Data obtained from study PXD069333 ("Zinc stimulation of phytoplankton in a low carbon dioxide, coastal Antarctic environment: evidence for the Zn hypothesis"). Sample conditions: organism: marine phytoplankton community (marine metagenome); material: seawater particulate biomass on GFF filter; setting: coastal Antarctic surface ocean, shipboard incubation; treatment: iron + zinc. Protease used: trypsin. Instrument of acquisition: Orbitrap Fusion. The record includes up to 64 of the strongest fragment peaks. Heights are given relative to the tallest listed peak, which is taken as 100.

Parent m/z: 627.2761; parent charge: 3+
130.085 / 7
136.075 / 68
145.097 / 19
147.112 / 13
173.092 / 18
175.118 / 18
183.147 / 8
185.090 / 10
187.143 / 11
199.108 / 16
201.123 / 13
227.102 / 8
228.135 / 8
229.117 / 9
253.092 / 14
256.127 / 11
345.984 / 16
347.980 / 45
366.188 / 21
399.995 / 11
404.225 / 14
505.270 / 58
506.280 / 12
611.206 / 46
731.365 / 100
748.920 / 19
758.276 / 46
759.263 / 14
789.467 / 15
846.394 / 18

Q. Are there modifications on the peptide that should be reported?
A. None.

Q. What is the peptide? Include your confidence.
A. DHNDEFYIDPETGATR (99%)

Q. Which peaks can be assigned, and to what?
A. 136.075 (immonium Y); 145.097 (int(AT-CO)); 173.092 (int(AT)); 175.118 (y1); 199.108 (int(PE-CO)); 201.123 (int(ID-CO)); 227.102 (int(PE)); 229.117 (int(ID)); 253.092 (b2); 366.188 (y7^2+); 404.225 (y4); 505.270 (y5); 611.206 (b5); 731.365 (y7); 758.276 (b6); 846.394 (y8)

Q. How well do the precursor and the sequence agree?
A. Calculated m/z 627.2746 implies an error of +2.4 ppm.

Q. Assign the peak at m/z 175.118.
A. The peak at m/z 175.118 belongs to y1, i.e. the last residue (R), charge 1+.